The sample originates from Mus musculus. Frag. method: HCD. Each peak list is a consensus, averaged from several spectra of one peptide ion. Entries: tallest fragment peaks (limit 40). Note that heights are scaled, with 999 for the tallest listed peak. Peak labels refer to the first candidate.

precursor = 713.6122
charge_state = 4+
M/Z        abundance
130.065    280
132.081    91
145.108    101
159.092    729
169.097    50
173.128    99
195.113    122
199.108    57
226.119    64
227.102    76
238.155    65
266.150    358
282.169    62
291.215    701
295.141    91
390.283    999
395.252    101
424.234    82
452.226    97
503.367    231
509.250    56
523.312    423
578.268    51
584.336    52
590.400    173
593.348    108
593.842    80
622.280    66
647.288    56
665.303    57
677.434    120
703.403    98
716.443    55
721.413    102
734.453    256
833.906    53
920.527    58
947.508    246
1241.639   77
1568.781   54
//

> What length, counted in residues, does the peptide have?
Residues: 23.

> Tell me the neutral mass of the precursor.
Applying (m/z − 1.00728) × 4 yields 2850.420 Da.

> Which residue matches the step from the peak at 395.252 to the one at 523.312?
gap=128.060; residue=glutamine (Q); residue mass=128.059

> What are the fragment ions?
291.215: y1 | 390.283: y2 | 503.367: y3 | 590.400: y4 | 677.434: y5 | 734.453: y6 | 920.527: y7 | 593.348: y10^2+ | 282.169: b1 | 395.252: b2 | 523.312: b3 | 721.413: b5 | 947.508: b7 | 716.443: y6-H2O | 584.336: y10-H2O^2+ | 703.403: b5-H2O | 1241.639: b10-H3PO4 | 1568.781: b13-H3PO4 | 169.097: PA internal | 195.113: PP internal | 199.108: PT internal | 226.119: QP internal | 227.102: PE internal | 266.150: PPA internal | 452.226: PPAW internal | 509.250: PPAWG internal | 159.092: imm(W) | 145.108: intact tag | 593.842: y10^2+ M+1

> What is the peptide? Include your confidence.
[+144.1021]-HLQPTPEPQS[+79.9663]PTEPPAWGSSIVK[+144.1021], 90%; [+144.1021]-HLQPTPEPQSPT[+79.9663]EPPAWGSSIVK[+144.1021], 5%

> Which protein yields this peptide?
DENN domain-containing protein 4C (Dennd4c, A6H8H2), residues 962 to 984.

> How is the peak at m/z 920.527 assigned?
m/z 920.527 represents y7, namely the last 7 residues (WGSSIVK), charge 1+.

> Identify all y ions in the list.
y1, y2, y3, y4, y5, y6, y7 and y10.

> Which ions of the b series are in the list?
b1, b2, b3, b5 and b7.